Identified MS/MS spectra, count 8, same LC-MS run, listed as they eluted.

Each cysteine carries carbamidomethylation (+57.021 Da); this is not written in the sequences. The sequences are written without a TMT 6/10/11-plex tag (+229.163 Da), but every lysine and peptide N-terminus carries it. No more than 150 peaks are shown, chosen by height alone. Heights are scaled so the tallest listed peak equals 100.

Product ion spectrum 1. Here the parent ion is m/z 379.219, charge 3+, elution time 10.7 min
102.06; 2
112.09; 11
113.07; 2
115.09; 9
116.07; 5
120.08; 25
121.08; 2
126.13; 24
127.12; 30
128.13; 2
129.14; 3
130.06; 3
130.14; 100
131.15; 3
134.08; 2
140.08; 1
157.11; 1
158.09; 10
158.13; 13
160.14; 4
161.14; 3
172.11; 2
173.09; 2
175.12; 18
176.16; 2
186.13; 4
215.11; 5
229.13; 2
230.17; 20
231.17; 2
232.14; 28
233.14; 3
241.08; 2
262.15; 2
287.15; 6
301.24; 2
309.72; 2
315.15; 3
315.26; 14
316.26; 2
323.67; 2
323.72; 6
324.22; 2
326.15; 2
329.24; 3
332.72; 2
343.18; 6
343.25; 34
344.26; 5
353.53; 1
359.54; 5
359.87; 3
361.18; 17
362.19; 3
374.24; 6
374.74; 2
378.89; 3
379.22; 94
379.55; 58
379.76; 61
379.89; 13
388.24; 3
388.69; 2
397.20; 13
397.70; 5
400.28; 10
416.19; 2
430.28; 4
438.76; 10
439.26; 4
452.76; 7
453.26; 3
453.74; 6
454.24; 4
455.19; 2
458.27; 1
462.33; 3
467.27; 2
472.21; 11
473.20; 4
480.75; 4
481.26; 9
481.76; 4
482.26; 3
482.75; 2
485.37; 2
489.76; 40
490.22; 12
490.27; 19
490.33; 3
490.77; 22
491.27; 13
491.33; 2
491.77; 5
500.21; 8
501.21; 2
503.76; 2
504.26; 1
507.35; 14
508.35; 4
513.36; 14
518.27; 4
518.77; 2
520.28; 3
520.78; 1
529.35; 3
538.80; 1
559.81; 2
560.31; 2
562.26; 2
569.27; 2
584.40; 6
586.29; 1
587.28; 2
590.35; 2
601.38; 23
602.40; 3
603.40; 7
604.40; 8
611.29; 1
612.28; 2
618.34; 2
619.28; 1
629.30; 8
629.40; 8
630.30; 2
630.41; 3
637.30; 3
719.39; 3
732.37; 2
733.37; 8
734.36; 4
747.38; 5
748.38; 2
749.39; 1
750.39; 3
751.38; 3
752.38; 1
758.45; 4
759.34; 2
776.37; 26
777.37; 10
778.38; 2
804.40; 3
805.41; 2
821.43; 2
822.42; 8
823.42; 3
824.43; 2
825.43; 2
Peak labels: 175.12 y1 +R, 232.14 y2 +G, 361.18 y3 +E, 490.22 y4 +E, 323.67 y5^2 +R, 397.20 y6^2 +F, 343.25 b1 +I, 490.33 b2 +F, 323.72 b3^2 +R, 388.24 b4^2 +E, 452.76 b5^2 +E, 157.11 y1-H2O, 158.09 y1-NH3, 215.11 y2-NH3, 472.21 y4-H2O, 473.20 y4-NH3, 629.30 y5-NH3, 315.15 y5-NH3^2, 776.37 y6-NH3, 388.69 y6-NH3^2, 629.40 b3-NH3, 315.26 a1, 462.33 a2, 379.22 precursor^3, 562.26 int(FREE), 102.06 Imm-E, 112.09 Imm-R-NH3, 120.08 Imm-F, 230.17 tag ion, 126.13 reporter ion, 127.12 reporter ion, 128.13 reporter ion, 129.14 reporter ion, 130.14 reporter ion, 131.15 reporter ion, 121.08 Imm-F 13C, 231.17 tag ion 13C, 233.14 y2 13C, 316.26 a1 13C, 324.22 b3^2 13C, 344.26 b1 13C, 362.19 y3 13C, 379.55 precursor^3 13C, 379.89 precursor^3 13C2, 397.70 y6^2 13C, 453.26 b5^2 13C, 491.33 b2 13C, 630.30 y5-NH3 13C, 630.41 b3-NH3 13C, 777.37 y6-NH3 13C, 778.38 y6-NH3 13C2
Peptide call: IFREEGR (0.99)
Calculated monoisotopic mass: 1134.6348 Da
Bond coverage: 6 of 6
Protein match: Uncharacterized protein (CHLRE_09g388200v5, A8IZK3)

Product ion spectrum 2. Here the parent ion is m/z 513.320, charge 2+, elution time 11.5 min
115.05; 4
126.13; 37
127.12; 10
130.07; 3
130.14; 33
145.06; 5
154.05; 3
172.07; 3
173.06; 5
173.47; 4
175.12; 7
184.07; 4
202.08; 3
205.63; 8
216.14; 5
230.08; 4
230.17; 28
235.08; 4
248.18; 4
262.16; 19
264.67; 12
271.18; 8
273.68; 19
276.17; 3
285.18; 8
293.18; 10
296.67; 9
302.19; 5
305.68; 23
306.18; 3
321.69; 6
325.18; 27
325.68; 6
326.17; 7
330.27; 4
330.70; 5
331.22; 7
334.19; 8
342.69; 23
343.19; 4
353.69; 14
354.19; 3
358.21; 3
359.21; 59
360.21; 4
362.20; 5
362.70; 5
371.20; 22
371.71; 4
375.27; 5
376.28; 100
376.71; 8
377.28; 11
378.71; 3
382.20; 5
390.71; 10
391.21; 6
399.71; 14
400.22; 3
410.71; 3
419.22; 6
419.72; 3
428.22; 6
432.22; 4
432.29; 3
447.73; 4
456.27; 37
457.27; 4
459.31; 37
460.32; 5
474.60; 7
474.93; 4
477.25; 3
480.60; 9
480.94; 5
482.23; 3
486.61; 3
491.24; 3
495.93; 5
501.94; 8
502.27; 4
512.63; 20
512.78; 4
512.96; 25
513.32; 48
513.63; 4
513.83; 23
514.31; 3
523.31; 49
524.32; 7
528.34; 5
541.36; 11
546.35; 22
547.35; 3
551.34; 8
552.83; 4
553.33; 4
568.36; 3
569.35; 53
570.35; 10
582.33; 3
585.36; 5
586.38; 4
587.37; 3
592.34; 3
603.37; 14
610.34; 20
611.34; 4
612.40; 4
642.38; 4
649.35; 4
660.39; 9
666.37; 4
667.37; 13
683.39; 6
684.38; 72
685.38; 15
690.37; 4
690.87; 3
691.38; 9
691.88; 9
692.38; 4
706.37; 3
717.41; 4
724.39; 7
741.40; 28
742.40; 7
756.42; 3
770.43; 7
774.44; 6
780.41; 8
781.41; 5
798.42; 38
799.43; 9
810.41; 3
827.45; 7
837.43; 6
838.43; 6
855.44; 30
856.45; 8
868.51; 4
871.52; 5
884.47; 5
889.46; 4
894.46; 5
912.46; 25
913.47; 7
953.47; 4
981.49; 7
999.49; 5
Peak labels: 175.12 y1 +R, 582.33 y6, 683.39 y7 +T, 541.36 b3 +LTP, 612.40 b4 +A, 666.37 y7-NH3, 513.32 precursor^2, 230.17 tag ion, 126.13 reporter ion, 127.12 reporter ion, 130.14 reporter ion, 513.83 precursor^2 13C
Peptide call: LTPAAPAR (0.90)
Calculated monoisotopic mass: 1024.6232 Da
Bond coverage: 5 of 7
Protein match: phosphoribosylglycinamide formyltransferase 1 (CHLRE_12g550700v5, A0A2K3D664)

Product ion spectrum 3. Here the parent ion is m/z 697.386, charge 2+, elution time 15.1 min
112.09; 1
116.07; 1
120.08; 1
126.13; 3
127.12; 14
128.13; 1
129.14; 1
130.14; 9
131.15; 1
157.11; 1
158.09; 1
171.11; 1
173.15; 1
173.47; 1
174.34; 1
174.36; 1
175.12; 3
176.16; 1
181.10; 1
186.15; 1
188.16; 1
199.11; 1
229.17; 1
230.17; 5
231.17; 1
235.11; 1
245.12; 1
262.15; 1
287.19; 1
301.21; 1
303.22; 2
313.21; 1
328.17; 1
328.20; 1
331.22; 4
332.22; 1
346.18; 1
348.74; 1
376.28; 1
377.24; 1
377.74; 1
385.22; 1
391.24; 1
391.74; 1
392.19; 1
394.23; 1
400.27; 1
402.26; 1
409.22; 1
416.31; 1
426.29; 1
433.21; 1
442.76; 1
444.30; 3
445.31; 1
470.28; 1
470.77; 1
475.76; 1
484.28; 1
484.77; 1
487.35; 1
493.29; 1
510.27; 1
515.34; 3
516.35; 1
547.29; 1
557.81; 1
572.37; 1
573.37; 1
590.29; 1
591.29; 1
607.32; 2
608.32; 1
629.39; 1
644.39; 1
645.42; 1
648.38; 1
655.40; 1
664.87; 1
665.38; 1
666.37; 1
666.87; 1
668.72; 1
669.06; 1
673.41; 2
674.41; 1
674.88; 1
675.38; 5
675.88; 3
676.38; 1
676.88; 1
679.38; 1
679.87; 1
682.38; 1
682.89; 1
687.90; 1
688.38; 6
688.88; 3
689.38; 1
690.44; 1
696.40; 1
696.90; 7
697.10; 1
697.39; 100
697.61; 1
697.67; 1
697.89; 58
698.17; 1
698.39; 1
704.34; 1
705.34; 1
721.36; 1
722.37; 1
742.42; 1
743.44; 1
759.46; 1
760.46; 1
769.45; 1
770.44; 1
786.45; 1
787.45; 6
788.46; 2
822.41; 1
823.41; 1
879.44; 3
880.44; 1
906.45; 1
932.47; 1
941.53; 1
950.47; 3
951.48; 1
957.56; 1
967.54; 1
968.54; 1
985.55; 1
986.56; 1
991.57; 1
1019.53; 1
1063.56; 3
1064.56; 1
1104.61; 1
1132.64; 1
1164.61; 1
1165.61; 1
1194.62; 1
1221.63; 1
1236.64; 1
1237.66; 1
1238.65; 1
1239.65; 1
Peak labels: 175.12 y1 +R, 262.15 y2 +S, 409.22 y3 +F, 510.27 y4 +T, 607.32 y5 +P, 721.36 y6 +N, 822.41 y7 +T, 879.44 y8 +G, 950.47 y9 +A, 1063.56 y10 +L, 331.22 b1 +T, 444.30 b2 +L, 515.34 b3 +A, 572.37 b4 +G, 673.41 b5 +T, 787.45 b6 +N, 985.55 b8 +PT, 157.11 y1-H2O, 158.09 y1-NH3, 245.12 y2-NH3, 392.19 y3-NH3, 590.29 y5-NH3, 704.34 y6-NH3, 932.47 y9-H2O, 426.29 b2-H2O, 655.40 b5-H2O, 769.45 b6-H2O, 967.54 b8-H2O, 303.22 a1, 416.31 a2, 487.35 a3, 645.42 a5, 759.46 a6, 957.56 a8, 688.38 precursor-H2O^2, 697.39 precursor^2, 171.11 int(PT-CO), 181.10 int(PT-H2O), 199.11 int(PT), 235.11 int(FS), 328.17 int(PTF-H2O), 346.18 int(PTF), 433.21 int(PTFS), 112.09 Imm-R-NH3, 120.08 Imm-F, 230.17 tag ion, 126.13 reporter ion, 127.12 reporter ion, 128.13 reporter ion, 129.14 reporter ion, 130.14 reporter ion, 131.15 reporter ion, 231.17 tag ion 13C, 332.22 b1 13C, 445.31 b2 13C, 516.35 b3 13C, 573.37 b4 13C, 591.29 y5-NH3 13C, 608.32 y5 13C, 674.41 b5 13C, 688.88 precursor-H2O^2 13C, 689.38 precursor-H2O^2 13C2, 697.89 precursor^2 13C, 698.39 precursor^2 13C2, 705.34 y6-NH3 13C, 722.37 y6 13C, 760.46 a6 13C, 770.44 b6-H2O 13C, 788.46 b6 13C, 823.41 y7 13C, 880.44 y8 13C, 951.48 y9 13C, 968.54 b8-H2O 13C, 986.56 b8 13C, 1064.56 y10 13C
Peptide call: TLAGTNPTFSR (0.99)
Calculated monoisotopic mass: 1392.7564 Da
Bond coverage: 10 of 10
Protein match: Intraflagellar transport protein 172 (IFT172, Q5DM57)

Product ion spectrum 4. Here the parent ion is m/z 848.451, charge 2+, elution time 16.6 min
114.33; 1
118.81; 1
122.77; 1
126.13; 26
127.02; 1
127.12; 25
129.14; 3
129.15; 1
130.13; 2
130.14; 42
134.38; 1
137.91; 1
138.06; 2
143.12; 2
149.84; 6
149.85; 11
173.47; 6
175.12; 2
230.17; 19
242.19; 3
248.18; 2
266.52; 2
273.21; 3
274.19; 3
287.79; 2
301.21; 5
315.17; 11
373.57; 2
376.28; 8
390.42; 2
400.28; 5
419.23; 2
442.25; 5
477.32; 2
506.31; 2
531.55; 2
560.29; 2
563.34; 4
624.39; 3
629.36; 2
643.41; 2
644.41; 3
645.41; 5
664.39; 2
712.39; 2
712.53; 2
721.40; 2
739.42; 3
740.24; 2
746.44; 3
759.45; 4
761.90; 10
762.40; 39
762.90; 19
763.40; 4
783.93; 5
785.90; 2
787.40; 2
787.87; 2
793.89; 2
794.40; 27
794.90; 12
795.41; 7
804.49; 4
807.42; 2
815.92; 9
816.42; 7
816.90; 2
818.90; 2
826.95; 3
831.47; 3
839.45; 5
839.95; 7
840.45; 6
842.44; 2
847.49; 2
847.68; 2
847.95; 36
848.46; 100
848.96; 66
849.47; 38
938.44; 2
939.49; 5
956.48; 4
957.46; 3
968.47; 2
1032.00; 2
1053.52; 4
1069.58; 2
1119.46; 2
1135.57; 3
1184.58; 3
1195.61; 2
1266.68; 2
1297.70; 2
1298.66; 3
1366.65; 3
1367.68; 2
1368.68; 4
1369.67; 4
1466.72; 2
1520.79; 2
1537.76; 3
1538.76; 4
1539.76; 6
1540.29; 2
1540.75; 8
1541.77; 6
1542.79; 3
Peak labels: 376.28 y1 +K, 624.39 y3 +TF, 739.42 y4 +D, 968.47 y6 +ND, 1195.61 y9 +GAV, 1266.68 y10 +A, 301.21 b1 +A, 629.36 b5, 842.44 b7 +VN, 957.46 b8 +D, 506.31 y2-NH3, 721.40 y4-H2O, 939.49 b8-H2O, 273.21 a1, 839.45 precursor-H2O^2, 839.95 precursor-NH3^2, 230.17 tag ion, 126.13 reporter ion, 127.12 reporter ion, 129.14 reporter ion, 130.13 reporter ion, 130.14 reporter ion, 840.45 precursor-NH3^2 13C
Peptide call: AEAGAVNDDTFK (0.90)
Calculated monoisotopic mass: 1694.8881 Da
Bond coverage: 9 of 11
Protein match: Thioredoxin M-type, chloroplastic (TRXM, P23400)

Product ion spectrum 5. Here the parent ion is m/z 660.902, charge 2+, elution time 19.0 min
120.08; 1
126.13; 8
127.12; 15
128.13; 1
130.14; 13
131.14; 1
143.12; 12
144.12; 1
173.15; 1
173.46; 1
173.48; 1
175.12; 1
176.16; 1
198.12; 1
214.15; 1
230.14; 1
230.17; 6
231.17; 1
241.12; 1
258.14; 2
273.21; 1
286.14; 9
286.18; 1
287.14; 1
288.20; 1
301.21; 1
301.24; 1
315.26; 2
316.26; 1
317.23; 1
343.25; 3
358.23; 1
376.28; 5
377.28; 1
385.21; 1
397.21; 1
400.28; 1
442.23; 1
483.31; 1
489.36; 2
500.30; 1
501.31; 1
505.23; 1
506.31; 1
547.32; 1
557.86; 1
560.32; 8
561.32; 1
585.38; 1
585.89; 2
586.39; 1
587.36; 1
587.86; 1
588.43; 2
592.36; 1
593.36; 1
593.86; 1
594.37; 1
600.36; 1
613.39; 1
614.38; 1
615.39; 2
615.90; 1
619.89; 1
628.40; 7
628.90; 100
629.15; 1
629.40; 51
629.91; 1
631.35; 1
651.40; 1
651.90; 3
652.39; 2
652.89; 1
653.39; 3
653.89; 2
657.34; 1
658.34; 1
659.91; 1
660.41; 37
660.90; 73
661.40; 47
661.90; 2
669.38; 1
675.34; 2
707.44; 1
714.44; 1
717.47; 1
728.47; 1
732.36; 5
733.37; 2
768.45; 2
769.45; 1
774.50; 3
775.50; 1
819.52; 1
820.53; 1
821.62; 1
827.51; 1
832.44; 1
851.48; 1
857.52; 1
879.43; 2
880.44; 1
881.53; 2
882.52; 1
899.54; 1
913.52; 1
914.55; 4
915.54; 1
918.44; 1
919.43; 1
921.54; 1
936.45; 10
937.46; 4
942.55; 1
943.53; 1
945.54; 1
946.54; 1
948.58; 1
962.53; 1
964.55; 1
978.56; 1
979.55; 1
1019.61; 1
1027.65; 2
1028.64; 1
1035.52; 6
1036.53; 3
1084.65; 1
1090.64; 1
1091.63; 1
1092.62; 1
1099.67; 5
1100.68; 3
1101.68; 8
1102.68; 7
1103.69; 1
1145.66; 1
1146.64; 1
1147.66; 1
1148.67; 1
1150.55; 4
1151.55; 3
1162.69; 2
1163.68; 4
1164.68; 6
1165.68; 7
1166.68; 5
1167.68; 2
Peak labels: 376.28 y1 +K, 489.36 y2 +I, 588.43 y3 +V, 717.47 y4 +E, 774.50 y5 +G, 921.54 y6 +M(ox), 978.56 y7 +G, 343.25 b1 +L, 400.28 b2 +G, 547.32 b3 +M(ox), 832.44 b6 +GEV, 945.54 b7 +I, 857.52 y6-CH4SO, 914.55 y7-CH4SO, 483.31 b3-CH4SO, 669.38 b5-CH4SO, 768.45 b6-CH4SO, 881.53 b7-CH4SO, 315.26 a1, 628.90 precursor-CH4SO^2, 651.90 precursor-H2O^2, 652.39 precursor-NH3^2, 660.90 precursor^2, 230.17 tag ion, 126.13 reporter ion, 127.12 reporter ion, 128.13 reporter ion, 130.14 reporter ion, 131.14 reporter ion, 231.17 tag ion 13C, 377.28 y1 13C, 629.40 precursor-CH4SO^2 13C, 629.91 precursor-CH4SO^2 13C2, 652.89 precursor-NH3^2 13C, 661.40 precursor^2 13C, 661.90 precursor^2 13C2, 769.45 b6-CH4SO 13C, 775.50 y5 13C, 882.52 b7-CH4SO 13C, 946.54 b7 13C, 979.55 y7 13C
Peptide call: LGM(ox)GEVIK (0.90)
Calculated monoisotopic mass: 1319.7889 Da
Bond coverage: 7 of 7
Protein match: peptidylprolyl isomerase (CHLRE_13g586300v5, A8HUK0)

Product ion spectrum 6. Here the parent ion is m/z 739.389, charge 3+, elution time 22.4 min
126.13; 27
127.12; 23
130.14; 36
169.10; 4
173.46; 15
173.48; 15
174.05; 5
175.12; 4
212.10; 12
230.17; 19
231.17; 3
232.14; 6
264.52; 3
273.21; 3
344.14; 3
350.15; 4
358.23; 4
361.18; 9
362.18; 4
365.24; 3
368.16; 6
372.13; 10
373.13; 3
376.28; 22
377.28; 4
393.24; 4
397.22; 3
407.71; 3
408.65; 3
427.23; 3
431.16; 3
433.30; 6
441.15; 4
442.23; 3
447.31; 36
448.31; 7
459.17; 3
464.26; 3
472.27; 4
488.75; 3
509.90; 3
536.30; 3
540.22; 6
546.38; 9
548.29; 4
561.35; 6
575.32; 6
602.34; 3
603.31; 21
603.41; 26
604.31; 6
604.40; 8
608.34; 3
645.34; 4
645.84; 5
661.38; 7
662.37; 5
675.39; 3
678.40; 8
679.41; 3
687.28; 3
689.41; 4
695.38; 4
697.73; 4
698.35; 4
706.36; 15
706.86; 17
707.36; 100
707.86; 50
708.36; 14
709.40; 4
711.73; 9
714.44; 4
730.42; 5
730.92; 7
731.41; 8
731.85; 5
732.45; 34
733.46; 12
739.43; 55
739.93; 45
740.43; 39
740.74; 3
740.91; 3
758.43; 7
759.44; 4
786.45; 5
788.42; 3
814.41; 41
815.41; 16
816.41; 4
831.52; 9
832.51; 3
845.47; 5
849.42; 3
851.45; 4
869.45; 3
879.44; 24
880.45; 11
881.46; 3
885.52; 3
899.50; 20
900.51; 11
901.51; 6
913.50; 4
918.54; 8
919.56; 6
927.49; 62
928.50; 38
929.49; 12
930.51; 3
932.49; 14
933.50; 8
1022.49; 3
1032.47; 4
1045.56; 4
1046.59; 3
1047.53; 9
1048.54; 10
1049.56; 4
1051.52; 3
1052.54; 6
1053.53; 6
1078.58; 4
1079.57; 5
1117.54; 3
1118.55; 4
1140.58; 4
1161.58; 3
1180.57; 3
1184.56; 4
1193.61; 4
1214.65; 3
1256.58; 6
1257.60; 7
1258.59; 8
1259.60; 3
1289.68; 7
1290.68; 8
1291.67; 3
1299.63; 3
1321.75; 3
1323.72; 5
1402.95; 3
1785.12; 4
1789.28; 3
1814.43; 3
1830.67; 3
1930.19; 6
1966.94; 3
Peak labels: 376.28 y1 +K, 447.31 y2 +A, 546.38 y3 +V, 603.41 y4 +G, 732.45 y5 +E, 831.52 y6 +V, 918.54 y7 +S, 1078.58 y8 +C, 1289.68 y10 +PN, 645.34 y10^2, 358.23 b1 +Q, 472.27 b2 +N, 603.31 b3 +M, 814.41 b5 +PN, 927.49 b6 +I, 714.44 y5-H2O, 575.32 a3, 899.50 a6, 372.13 int(PNC), 459.17 int(PNCS), 687.28 int(PNCSVE), 230.17 tag ion, 126.13 reporter ion, 127.12 reporter ion, 130.14 reporter ion, 231.17 tag ion 13C, 373.13 int(PNC) 13C, 377.28 y1 13C, 448.31 y2 13C, 604.31 b3 13C, 645.84 y10^2 13C, 733.46 y5 13C, 815.41 b5 13C, 816.41 b5 13C2, 900.51 a6 13C, 901.51 a6 13C2, 928.50 b6 13C, 1079.57 y8 13C, 1290.68 y10 13C, 1291.67 y10 13C2
Peptide call: QNMPNIPNCSVEGVAK (0.99)
Calculated monoisotopic mass: 2215.1495 Da
Bond coverage: 13 of 15
Protein match: transketolase (CHLRE_02g080200v5, A8IAN1)

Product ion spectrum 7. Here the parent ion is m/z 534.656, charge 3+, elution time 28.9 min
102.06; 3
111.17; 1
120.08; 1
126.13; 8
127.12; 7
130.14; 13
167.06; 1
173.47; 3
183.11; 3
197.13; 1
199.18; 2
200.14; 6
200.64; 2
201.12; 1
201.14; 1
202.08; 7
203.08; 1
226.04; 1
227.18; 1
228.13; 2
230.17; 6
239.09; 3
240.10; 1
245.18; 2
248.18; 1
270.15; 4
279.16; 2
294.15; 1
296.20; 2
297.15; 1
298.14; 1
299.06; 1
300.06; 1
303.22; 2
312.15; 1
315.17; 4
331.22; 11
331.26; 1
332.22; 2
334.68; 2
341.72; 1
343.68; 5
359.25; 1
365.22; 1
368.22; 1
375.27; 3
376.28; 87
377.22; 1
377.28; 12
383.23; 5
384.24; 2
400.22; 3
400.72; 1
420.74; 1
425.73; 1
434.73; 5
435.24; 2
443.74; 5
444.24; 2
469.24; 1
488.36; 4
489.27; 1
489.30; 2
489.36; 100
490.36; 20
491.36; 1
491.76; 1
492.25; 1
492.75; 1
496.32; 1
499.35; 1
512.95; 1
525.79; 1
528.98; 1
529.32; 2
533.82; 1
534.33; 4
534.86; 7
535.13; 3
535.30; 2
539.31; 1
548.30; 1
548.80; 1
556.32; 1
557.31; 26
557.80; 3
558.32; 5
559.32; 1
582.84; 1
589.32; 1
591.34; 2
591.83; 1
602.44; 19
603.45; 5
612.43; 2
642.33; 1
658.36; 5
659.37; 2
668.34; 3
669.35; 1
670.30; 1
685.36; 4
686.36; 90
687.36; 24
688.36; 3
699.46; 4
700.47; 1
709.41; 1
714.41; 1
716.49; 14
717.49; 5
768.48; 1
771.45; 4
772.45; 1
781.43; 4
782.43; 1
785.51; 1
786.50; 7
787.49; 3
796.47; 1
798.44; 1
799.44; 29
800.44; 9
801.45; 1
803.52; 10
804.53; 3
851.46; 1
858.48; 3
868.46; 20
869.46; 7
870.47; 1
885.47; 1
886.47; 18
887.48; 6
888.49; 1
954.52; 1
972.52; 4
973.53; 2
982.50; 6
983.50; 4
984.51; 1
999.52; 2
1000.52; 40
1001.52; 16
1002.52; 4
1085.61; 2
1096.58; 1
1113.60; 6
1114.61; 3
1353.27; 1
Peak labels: 376.28 y1 +K, 489.36 y2 +I, 245.18 y2^2, 602.44 y3 +L, 716.49 y4 +N, 803.52 y5 +S, 331.22 b1 +T, 557.31 b3 +PE, 686.36 b4 +E, 799.44 b5 +L, 886.47 b6 +S, 1000.52 b7 +N, 1113.60 b8 +L, 359.25 y1-NH3, 699.46 y4-NH3, 785.51 y5-H2O, 786.50 y5-NH3, 539.31 b3-H2O, 668.34 b4-H2O, 781.43 b5-H2O, 868.46 b6-H2O, 982.50 b7-H2O, 1096.58 b8-NH3, 303.22 a1, 529.32 a3, 658.36 a4, 771.45 a5, 858.48 a6, 972.52 a7, 1085.61 a8, 528.98 precursor-NH3^3, 183.11 int(LS-H2O), 199.18 int(LI-CO), 200.14 int(NL-CO), 201.12 int(LS), 202.08 int(SN), 227.18 int(LI), 228.13 int(NL), 297.15 int(LSN-H2O), 315.17 int(LSN), 102.06 Imm-E, 230.17 tag ion, 126.13 reporter ion, 127.12 reporter ion, 130.14 reporter ion, 201.14 int(NL-CO) 13C, 203.08 int(SN) 13C, 332.22 b1 13C, 377.28 y1 13C, 490.36 y2 13C, 491.36 y2 13C2, 558.32 b3 13C, 559.32 b3 13C2, 603.45 y3 13C, 659.37 a4 13C, 687.36 b4 13C, 688.36 b4 13C2, 700.47 y4-NH3 13C, 717.49 y4 13C, 772.45 a5 13C, 782.43 b5-H2O 13C, 800.44 b5 13C, 801.45 b5 13C2, 804.53 y5 13C, 869.46 b6-H2O 13C, 870.47 b6-H2O 13C2, 887.48 b6 13C, 983.50 b7-H2O 13C, 984.51 b7-H2O 13C2, 1001.52 b7 13C, 1002.52 b7 13C2, 1114.61 b8 13C
Peptide call: TPEELSNLIK (0.99)
Calculated monoisotopic mass: 1600.9442 Da
Bond coverage: 8 of 9
Protein match: ATP synthase subunit alpha, chloroplastic (atpA, P26526)

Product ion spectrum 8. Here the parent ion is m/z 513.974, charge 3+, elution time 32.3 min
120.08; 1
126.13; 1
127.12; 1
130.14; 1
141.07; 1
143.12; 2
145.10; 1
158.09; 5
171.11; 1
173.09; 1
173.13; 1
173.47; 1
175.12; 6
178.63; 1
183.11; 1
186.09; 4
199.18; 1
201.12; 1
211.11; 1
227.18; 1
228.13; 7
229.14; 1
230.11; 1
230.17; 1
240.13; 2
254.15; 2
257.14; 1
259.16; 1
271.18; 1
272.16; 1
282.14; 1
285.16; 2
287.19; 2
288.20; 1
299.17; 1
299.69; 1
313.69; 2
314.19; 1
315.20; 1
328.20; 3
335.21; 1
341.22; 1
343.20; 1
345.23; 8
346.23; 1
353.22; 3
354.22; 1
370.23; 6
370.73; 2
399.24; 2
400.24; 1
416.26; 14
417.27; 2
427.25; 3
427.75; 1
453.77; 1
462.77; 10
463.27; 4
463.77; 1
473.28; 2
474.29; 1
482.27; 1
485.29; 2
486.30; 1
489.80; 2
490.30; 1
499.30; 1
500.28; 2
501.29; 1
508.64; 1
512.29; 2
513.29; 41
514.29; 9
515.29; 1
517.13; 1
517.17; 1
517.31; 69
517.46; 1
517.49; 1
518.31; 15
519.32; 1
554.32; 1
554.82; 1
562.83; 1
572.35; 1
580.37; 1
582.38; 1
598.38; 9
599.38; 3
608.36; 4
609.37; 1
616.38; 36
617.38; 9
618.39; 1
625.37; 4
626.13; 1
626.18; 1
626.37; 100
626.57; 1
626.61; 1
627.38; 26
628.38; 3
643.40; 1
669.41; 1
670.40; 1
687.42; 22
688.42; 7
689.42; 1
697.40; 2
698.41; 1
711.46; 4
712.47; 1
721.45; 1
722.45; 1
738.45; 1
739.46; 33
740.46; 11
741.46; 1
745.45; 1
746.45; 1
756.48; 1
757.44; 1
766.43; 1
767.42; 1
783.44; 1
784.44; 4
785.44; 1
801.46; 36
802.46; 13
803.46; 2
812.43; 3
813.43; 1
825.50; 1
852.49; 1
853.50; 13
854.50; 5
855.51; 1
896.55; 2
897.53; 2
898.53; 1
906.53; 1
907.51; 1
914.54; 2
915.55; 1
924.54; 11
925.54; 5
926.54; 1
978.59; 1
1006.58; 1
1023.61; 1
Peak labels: 175.12 y1 +R, 288.20 y2 +L, 345.23 y3 +G, 416.26 y4 +A, 517.31 y5 +T, 259.16 y5^2, 616.38 y6 +V, 687.42 y7 +A, 801.46 y8 +N, 914.54 y9 +L, 287.19 b1 +G, 626.37 b4 +PEL, 739.46 b5 +L, 853.50 b6 +N, 924.54 b7 +A, 1023.61 b8 +V, 158.09 y1-NH3, 271.18 y2-NH3, 328.20 y3-NH3, 399.24 y4-NH3, 499.30 y5-H2O, 500.28 y5-NH3, 299.69 y6-H2O^2, 669.41 y7-H2O, 335.21 y7-H2O^2, 783.44 y8-H2O, 784.44 y8-NH3, 608.36 b4-H2O, 721.45 b5-H2O, 906.53 b7-H2O, 907.51 b7-NH3, 1006.58 b8-NH3, 485.29 a3, 598.38 a4, 711.46 a5, 825.50 a6, 896.55 a7, 143.12 int(AV-CO), 145.10 int(TA-CO), 171.11 int(AV), 173.09 int(TA), 173.13 int(VT-CO), 183.11 int(VT-H2O), 186.09 int(NA), 199.18 int(LL-CO), 201.12 int(VT), 227.18 int(LL), 228.13 int(LN), 230.11 int(TAG), 254.15 int(AVT-H2O), 272.16 int(AVT), 285.16 int(NAV), 299.17 int(LNA), 341.22 int(LLN), 343.20 int(AVTA), 230.17 tag ion, 126.13 reporter ion, 127.12 reporter ion, 130.14 reporter ion, 229.14 int(LN) 13C, 346.23 y3 13C, 400.24 y4-NH3 13C, 417.27 y4 13C, 486.30 a3 13C, 501.29 y5-NH3 13C, 518.31 y5 13C, 519.32 y5 13C2, 599.38 a4 13C, 609.37 b4-H2O 13C, 617.38 y6 13C, 618.39 y6 13C2, 627.38 b4 13C, 628.38 b4 13C2, 688.42 y7 13C, 689.42 y7 13C2, 712.47 a5 13C, 722.45 b5-H2O 13C, 740.46 b5 13C, 741.46 b5 13C2, 785.44 y8-NH3 13C, 802.46 y8 13C, 803.46 y8 13C2, 854.50 b6 13C, 855.51 b6 13C2, 915.55 y9 13C, 925.54 b7 13C, 926.54 b7 13C2
Peptide call: GPELLNAVTAGLR (0.99)
Calculated monoisotopic mass: 1538.8983 Da
Bond coverage: 10 of 12
Protein match: ABC transporter domain-containing protein (CHLRE_14g618400v5, A0A2K3CXR7)

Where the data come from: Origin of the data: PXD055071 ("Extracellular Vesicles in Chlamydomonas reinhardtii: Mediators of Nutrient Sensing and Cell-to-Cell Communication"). The sample was obtained from Chlamydomonas reinhardtii. The study examines extracellular vesicles released by the green microalga Chlamydomonas reinhardtii at different growth stages and under nitrogen depletion. EV proteomes were compared across logarithmic growth, nitrogen depletion and plateau (stationary) stage cultures, each in triplicate. Sample conditions: material: extracellular vesicles from culture medium. Proteolysis: trypsin. Peptides were fragmented with HCD and the spectra were recorded on Orbitrap Fusion.